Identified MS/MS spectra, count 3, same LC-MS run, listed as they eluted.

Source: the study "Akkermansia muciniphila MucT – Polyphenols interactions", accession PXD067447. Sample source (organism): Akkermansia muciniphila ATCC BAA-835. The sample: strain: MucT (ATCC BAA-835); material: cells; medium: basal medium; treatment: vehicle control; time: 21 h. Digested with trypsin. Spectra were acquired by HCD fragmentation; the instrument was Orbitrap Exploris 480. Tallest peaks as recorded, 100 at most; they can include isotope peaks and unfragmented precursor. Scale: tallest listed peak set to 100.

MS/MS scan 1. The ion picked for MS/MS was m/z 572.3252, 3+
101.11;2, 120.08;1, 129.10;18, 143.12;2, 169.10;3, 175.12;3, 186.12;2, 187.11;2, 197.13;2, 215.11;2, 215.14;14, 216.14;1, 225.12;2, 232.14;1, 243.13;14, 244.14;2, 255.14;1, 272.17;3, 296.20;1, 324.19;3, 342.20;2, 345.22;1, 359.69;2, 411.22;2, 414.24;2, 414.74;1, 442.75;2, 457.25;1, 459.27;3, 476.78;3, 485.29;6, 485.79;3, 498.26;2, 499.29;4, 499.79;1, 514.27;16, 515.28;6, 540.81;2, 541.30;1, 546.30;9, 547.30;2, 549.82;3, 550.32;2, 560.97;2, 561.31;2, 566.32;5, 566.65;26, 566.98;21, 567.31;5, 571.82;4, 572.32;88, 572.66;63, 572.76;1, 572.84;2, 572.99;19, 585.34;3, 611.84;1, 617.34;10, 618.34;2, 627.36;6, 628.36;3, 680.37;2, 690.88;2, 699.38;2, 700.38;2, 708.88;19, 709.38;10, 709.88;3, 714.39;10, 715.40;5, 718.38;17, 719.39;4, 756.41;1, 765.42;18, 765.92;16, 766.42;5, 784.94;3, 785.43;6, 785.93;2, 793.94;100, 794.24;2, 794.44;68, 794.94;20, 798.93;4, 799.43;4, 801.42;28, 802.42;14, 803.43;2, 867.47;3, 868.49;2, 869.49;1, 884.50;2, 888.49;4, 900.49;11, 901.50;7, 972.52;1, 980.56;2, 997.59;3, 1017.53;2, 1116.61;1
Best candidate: KGLGSRVEGITASNLGR (very high, 99%)
Formula: C71H127N25O24; Backbone bonds with an ion: 15 of 16; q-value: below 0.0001
Peak identities: [(175.12, "y1"), (232.14, "y2"), (345.22, "y3"), (459.27, "y4"), (546.30, "y5"), (617.34, "y6"), (718.38, "y7"), (359.69, "y7²⁺"), (888.49, "y9"), (1017.53, "y10"), (1116.61, "y11"), (680.37, "y13²⁺"), (708.88, "y14²⁺"), (765.42, "y15²⁺"), (793.94, "y16²⁺"), (186.12, "b2"), (414.24, "b8²⁺"), (884.50, "b9"), (442.75, "b9²⁺"), (997.59, "b10"), (499.29, "b10²⁺"), (549.82, "b11²⁺"), (585.34, "b12²⁺"), (215.11, "y2-NH3"), (784.94, "y16-H2O²⁺"), (785.43, "y16-NH3²⁺"), (169.10, "b2-NH3"), (867.47, "b9-NH3"), (980.56, "b10-NH3"), (540.81, "b11-H2O²⁺"), (101.11, "a1"), (566.32, "p-H2O³⁺"), (566.65, "p-NH3³⁺"), (572.32, "p³⁺"), (197.13, "int IT-H2O"), (215.14, "int IT"), (216.14, "int IT isotope"), (414.74, "b8²⁺ isotope"), (499.79, "b10²⁺ isotope"), (541.30, "b11-H2O²⁺ isotope"), (547.30, "y5 isotope"), (550.32, "b11²⁺ isotope"), (566.98, "p-NH3³⁺ isotope"), (567.31, "p-NH3³⁺ 2nd isotope"), (572.66, "p³⁺ isotope"), (572.99, "p³⁺ 2nd isotope"), (618.34, "y6 isotope"), (709.38, "y14²⁺ isotope"), (709.88, "y14²⁺ 2nd isotope"), (719.39, "y7 isotope"), (765.92, "y15²⁺ isotope"), (785.93, "y16-NH3²⁺ isotope"), (794.44, "y16²⁺ isotope"), (794.94, "y16²⁺ 2nd isotope")]
Likely co-fragmented peptide: ELVSSIGNAPR [z=2] - b2 243.13, y2 272.17, b3 342.20, y4 457.25, y5 514.27, y6 627.36, y7 714.39, y8 801.42, y9 900.49

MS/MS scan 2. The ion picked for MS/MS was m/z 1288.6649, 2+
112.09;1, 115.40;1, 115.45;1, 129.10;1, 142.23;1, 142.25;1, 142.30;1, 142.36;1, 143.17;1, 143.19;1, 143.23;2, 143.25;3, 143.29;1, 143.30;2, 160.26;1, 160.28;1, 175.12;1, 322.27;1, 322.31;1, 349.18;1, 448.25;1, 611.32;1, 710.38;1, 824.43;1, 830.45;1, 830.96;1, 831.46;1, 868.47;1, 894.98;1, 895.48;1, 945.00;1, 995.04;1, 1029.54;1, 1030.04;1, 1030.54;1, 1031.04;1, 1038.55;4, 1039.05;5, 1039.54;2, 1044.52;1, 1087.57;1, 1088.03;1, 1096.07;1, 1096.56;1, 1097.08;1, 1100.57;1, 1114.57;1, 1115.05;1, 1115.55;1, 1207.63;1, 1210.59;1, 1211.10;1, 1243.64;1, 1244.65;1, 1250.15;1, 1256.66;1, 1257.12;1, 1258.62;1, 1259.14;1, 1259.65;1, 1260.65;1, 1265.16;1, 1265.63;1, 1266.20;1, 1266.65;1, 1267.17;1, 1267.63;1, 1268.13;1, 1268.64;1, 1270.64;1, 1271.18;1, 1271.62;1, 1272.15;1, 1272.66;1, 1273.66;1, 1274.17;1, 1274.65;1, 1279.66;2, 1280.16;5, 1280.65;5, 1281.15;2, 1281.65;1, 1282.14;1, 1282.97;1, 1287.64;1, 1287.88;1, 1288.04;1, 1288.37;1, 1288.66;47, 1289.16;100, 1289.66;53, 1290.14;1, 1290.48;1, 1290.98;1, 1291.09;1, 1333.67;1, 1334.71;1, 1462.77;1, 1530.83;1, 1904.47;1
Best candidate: GSLQDSTVELFRKAGYNVYVSSR (very high, 99%)
Formula: C113H178N32O37; Backbone bonds with an ion: 14 of 22; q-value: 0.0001
Peak identities: [(175.12, "y1"), (349.18, "y3"), (448.25, "y4"), (611.32, "y5"), (710.38, "y6"), (824.43, "y7"), (1044.52, "y9"), (1115.55, "y10"), (1243.64, "y11"), (830.45, "y14²⁺"), (894.98, "y15²⁺"), (995.04, "y17²⁺"), (1038.55, "y18²⁺"), (1096.07, "y19²⁺"), (1333.67, "b12"), (1114.57, "b20²⁺"), (1029.54, "y18-H2O²⁺"), (1207.63, "y21-H2O²⁺"), (1279.66, "p-H2O²⁺"), (1280.16, "p-NH3²⁺"), (1288.66, "p²⁺"), (112.09, "imm(R-NH3)"), (830.96, "y14²⁺ isotope"), (831.46, "y14²⁺ 2nd isotope"), (895.48, "y15²⁺ isotope"), (1030.04, "y18-H2O²⁺ isotope"), (1030.54, "y18-H2O²⁺ 2nd isotope"), (1031.04, "y18-H2O²⁺ 3rd isotope"), (1039.05, "y18²⁺ isotope"), (1096.56, "y19²⁺ isotope"), (1244.65, "y11 isotope"), (1280.65, "p-NH3²⁺ isotope"), (1281.15, "p-NH3²⁺ 2nd isotope"), (1281.65, "p-NH3²⁺ 3rd isotope"), (1289.16, "p²⁺ isotope"), (1289.66, "p²⁺ 2nd isotope")]

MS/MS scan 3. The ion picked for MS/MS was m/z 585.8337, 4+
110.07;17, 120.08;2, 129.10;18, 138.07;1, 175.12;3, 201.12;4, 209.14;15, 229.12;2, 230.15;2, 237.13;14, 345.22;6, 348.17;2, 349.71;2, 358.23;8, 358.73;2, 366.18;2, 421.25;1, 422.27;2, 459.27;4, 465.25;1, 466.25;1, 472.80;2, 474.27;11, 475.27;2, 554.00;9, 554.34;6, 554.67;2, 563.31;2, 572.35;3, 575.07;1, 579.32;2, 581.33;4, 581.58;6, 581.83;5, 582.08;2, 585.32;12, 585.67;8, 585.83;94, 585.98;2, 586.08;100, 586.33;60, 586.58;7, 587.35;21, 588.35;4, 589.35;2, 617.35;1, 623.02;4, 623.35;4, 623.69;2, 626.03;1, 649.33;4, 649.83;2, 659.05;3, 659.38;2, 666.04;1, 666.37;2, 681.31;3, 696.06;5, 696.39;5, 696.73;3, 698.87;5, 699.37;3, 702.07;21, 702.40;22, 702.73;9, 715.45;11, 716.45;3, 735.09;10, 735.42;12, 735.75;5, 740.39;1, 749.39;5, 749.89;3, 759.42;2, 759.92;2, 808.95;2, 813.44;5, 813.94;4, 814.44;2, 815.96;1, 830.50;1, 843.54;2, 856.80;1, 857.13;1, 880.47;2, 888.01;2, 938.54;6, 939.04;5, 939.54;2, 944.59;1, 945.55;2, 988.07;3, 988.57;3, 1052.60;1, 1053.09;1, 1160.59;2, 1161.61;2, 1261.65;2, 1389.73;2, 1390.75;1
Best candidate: HVEVTDAIREFVTKKIEGIR (very high, 99%)
Formula: C104H174N30O31; Backbone bonds with an ion: 13 of 19; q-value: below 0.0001
Peak identities: [(175.12, "y1"), (345.22, "y3"), (474.27, "y4"), (715.45, "y6"), (358.23, "y6²⁺"), (843.54, "y7"), (422.27, "y7²⁺"), (944.59, "y8"), (472.80, "y8²⁺"), (830.50, "y14²⁺"), (554.00, "y14³⁺"), (888.01, "y15²⁺"), (938.54, "y16²⁺"), (626.03, "y16³⁺"), (988.07, "y17²⁺"), (659.05, "y17³⁺"), (1052.60, "y18²⁺"), (702.07, "y18³⁺"), (735.09, "y19³⁺"), (237.13, "b2"), (366.18, "b3"), (465.25, "b4"), (649.33, "b11²⁺"), (698.87, "b12²⁺"), (749.39, "b13²⁺"), (813.44, "b14²⁺"), (623.02, "b16³⁺"), (666.04, "b17³⁺"), (349.71, "y6-NH3²⁺"), (348.17, "b3-H2O"), (740.39, "b13-H2O²⁺"), (209.14, "a2"), (581.33, "p-H2O⁴⁺"), (581.58, "p-NH3⁴⁺"), (585.83, "p⁴⁺"), (201.12, "int VT"), (229.12, "int VE"), (230.15, "int TK"), (110.07, "imm(H)"), (120.08, "imm(F)"), (358.73, "y6²⁺ isotope"), (475.27, "y4 isotope"), (554.34, "y14³⁺ isotope"), (554.67, "y14³⁺ 2nd isotope"), (581.83, "p-NH3⁴⁺ isotope"), (582.08, "p-NH3⁴⁺ 2nd isotope"), (586.08, "p⁴⁺ isotope"), (586.33, "p⁴⁺ 2nd isotope"), (586.58, "p⁴⁺ 3rd isotope"), (623.35, "b16³⁺ isotope"), (623.69, "b16³⁺ 2nd isotope"), (649.83, "b11²⁺ isotope"), (659.38, "y17³⁺ isotope"), (699.37, "b12²⁺ isotope"), (702.40, "y18³⁺ isotope"), (702.73, "y18³⁺ 2nd isotope"), (716.45, "y6 isotope"), (735.42, "y19³⁺ isotope"), (735.75, "y19³⁺ 2nd isotope"), (749.89, "b13²⁺ isotope"), (813.94, "b14²⁺ isotope"), (814.44, "b14²⁺ 2nd isotope"), (939.04, "y16²⁺ isotope"), (939.54, "y16²⁺ 2nd isotope"), (988.57, "y17²⁺ isotope"), (1053.09, "y18²⁺ isotope")]